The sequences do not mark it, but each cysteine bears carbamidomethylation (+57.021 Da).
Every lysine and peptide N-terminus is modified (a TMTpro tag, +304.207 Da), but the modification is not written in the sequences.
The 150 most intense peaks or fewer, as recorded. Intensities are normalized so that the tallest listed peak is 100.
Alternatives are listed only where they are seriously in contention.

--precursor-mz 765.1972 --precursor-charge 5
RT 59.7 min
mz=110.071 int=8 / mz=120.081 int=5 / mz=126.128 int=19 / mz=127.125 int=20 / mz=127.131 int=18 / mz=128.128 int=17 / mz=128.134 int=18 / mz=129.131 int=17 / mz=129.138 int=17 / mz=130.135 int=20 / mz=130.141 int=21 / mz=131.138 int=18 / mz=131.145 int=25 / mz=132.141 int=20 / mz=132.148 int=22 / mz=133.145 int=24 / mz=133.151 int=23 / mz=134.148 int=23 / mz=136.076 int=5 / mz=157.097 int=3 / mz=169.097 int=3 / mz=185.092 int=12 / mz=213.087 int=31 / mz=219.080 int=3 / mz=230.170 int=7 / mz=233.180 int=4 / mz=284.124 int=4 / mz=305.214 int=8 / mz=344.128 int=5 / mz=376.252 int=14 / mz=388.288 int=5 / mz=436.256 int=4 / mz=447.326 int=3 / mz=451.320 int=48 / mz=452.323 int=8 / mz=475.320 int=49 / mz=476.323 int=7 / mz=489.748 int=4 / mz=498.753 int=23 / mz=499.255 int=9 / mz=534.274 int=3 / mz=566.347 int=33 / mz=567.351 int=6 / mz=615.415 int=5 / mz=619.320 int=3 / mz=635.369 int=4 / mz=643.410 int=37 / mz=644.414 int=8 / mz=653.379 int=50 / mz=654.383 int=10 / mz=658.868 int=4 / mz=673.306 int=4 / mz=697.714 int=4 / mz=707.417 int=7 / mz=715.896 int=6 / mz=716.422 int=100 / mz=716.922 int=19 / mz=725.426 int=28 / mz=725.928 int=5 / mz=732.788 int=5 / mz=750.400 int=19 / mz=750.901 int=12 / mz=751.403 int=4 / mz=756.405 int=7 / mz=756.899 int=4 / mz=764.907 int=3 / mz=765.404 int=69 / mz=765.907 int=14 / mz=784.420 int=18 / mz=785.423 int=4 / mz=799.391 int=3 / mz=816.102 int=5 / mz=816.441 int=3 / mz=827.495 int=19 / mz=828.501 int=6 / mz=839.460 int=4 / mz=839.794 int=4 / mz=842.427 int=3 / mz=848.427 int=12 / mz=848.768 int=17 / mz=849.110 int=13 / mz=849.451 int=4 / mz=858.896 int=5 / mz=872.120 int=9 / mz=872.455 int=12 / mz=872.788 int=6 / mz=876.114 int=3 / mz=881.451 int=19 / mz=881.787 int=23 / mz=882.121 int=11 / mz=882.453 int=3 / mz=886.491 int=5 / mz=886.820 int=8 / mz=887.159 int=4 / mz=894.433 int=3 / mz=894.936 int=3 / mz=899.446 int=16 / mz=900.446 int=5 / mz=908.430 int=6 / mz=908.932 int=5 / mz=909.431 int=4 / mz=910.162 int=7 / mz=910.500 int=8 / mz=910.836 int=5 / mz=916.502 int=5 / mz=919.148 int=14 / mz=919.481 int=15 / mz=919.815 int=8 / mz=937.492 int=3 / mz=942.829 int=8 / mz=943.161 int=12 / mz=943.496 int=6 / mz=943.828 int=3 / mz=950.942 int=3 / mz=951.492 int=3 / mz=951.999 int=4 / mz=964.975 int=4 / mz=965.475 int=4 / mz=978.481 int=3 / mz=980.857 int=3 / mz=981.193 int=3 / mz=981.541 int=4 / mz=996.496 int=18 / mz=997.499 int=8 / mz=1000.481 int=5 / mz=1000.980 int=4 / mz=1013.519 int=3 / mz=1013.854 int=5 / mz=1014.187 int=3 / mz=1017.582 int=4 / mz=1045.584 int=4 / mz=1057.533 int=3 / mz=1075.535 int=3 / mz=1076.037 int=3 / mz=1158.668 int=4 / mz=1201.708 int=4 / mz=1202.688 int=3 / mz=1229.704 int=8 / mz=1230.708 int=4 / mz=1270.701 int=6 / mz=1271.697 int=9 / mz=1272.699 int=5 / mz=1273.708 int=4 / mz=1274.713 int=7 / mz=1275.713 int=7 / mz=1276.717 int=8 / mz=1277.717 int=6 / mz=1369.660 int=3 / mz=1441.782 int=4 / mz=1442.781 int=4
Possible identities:
#1 AVPAPSPGPTHNS(ph)PELGRPPAAGVLAPDMSDK | almost certain
Mass error: +0.7 ppm
Source protein: Protein FAM83H (FAM83H, Q6ZRV2)
Observed mass: 3820.950 Da
Ion assignments:
m/z 653.379: y3
m/z 475.320: b2
m/z 451.320: y1
m/z 643.410: b4
m/z 566.347: y2
m/z 213.087: internal-PD
m/z 131.145: reporter
m/z 133.145: reporter
m/z 498.753: y6++
m/z 133.151: reporter
m/z 134.148: reporter
m/z 881.787: b24+++ isotope
m/z 132.148: reporter
m/z 130.141: reporter
m/z 127.125: reporter
m/z 132.141: reporter
m/z 130.135: reporter
m/z 126.128: reporter
m/z 827.495: b6
m/z 750.400: b13-H3PO4++
m/z 881.451: b24+++
m/z 128.134: reporter
m/z 996.496: y6
m/z 131.138: reporter
m/z 127.131: reporter
m/z 784.420: y4
m/z 129.131: reporter
m/z 848.768: b23+++ isotope
m/z 129.138: reporter
m/z 128.128: reporter
m/z 899.446: y5
m/z 919.481: b25+++ isotope
m/z 376.252: b1
m/z 919.148: b25+++
m/z 849.110: b23+++ 2nd isotope
m/z 848.427: b23+++
m/z 185.092: internal-PS
m/z 943.161: b26+++ isotope
m/z 750.901: b13-H3PO4++ isotope
m/z 882.121: b24+++ 2nd isotope
m/z 654.383: y3 isotope
m/z 499.255: y6++ isotope
m/z 110.071: imm H
m/z 644.414: b4 isotope
m/z 919.815: b25+++ 2nd isotope
m/z 997.499: y6 isotope
m/z 305.214: whole tag
m/z 942.829: b26+++
m/z 452.323: y1 isotope
m/z 476.323: b2 isotope
m/z 567.351: y2 isotope
m/z 715.896: b12++
m/z 943.496: b26+++ 2nd isotope
m/z 828.501: b6 isotope
m/z 900.446: y5 isotope
m/z 344.128: internal-PDM
m/z 1013.854: b28+++ isotope
m/z 615.415: a4
m/z 751.403: b13-H3PO4++ 2nd isotope
m/z 284.124: internal-APD
m/z 489.748: y6-H2O++
m/z 785.423: y4 isotope
m/z 849.451: b23+++ 3rd isotope
m/z 635.369: y3-H2O
m/z 658.868: b11++
m/z 882.453: b24+++ 3rd isotope
m/z 1076.037: b18++ isotope
m/z 1013.519: b28+++
m/z 534.274: y7++
m/z 799.391: b13++
m/z 1075.535: b18++
m/z 447.326: a2
m/z 1014.187: b28+++ 2nd isotope
m/z 943.828: b26+++ 3rd isotope
m/z 978.481: y6-H2O
m/z 169.097: internal-PA
m/z 157.097: internal-GV
m/z 219.080: internal-MS

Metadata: Sample organism: Homo sapiens. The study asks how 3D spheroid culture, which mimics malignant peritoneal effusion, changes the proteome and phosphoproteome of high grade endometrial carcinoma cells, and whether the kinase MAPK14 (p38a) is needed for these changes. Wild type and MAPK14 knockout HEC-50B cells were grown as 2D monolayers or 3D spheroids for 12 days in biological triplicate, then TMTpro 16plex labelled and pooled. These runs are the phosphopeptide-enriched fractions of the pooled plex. Recorded for this sample: strain: HEC-50B; material: cells; time: 12 days culture; extract: phosphopeptides (Fe-NTA enrichment); mixed conditions: wild type and MAPK14 knockout, 2D monolayer and 3D spheroid; fraction: 3. The peptides result from digestion with trypsin. The instrument in this experiment was Orbitrap Exploris 480; ions were fragmented by HCD.